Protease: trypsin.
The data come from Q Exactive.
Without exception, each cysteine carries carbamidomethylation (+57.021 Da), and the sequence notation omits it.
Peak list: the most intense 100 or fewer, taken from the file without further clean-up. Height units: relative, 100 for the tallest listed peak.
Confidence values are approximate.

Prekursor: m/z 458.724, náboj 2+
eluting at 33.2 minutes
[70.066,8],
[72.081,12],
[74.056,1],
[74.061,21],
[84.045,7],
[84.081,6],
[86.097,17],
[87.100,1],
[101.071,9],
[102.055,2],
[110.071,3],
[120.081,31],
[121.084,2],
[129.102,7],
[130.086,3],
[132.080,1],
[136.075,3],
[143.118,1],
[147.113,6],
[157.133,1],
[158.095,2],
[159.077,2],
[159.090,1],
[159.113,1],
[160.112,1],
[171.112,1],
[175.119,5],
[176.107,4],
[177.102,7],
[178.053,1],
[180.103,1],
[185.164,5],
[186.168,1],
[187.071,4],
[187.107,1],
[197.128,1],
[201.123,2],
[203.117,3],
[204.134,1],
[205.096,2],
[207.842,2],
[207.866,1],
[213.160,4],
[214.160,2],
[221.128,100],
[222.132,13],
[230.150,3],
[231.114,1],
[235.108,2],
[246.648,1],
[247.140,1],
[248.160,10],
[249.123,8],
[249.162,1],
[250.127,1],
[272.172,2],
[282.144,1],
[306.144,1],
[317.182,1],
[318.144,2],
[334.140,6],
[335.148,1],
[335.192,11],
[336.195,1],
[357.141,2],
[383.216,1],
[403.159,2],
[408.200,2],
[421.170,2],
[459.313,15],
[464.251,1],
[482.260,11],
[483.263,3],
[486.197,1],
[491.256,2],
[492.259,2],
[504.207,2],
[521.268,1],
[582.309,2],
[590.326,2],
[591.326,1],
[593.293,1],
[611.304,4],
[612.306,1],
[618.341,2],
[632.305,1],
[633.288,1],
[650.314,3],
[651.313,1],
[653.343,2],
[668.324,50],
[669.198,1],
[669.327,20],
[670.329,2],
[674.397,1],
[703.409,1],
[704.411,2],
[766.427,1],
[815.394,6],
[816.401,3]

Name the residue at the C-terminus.
Residue: lysine (K).

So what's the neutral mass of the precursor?
915.433 Da, which is the difference m/z − 1.00728 multiplied by 2.

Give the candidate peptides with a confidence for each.
TFGEFSTK
Conf.: confident

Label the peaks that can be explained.
  147.113 y(1)
  248.160 y(2)
  335.192 y(3)
  482.260 y(4)
  611.304 y(5)
  668.324 y(6)
  815.394 y(7)
  408.200 y(7)(2+)
  249.123 b(2)
  306.144 b(3)
  129.102 y(1)-H2O
  130.086 y(1)-NH3
  230.150 y(2)-H2O
  317.182 y(3)-H2O
  464.251 y(4)-H2O
  593.293 y(5)-H2O
  650.314 y(6)-H2O
  231.114 b(2)-H2O
  74.061 a(1)
  221.128 a(2)
  159.077 int GE-CO
  177.102 int FG-CO
  187.071 int GE
  205.096 int FG
  235.108 int FS
  334.140 int FGE
  421.170 int GEFS
  84.045 imm(E-H2O)
  84.081 imm(K-NH3)
  102.055 imm(E)
  120.081 imm(F)
  121.084 imm(F) 13C
  222.132 a(2) 13C
  249.162 y(2) 13C
  250.127 b(2) 13C
  336.195 y(3) 13C
  483.263 y(4) 13C
  612.306 y(5) 13C
  651.313 y(6)-H2O 13C
  669.327 y(6) 13C
  670.329 y(6) 13C2
  816.401 y(7) 13C

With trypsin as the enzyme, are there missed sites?
No.

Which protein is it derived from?
Transcription termination/antitermination protein NusA (nusA, A0A9R0P2C2), residues 103 to 110.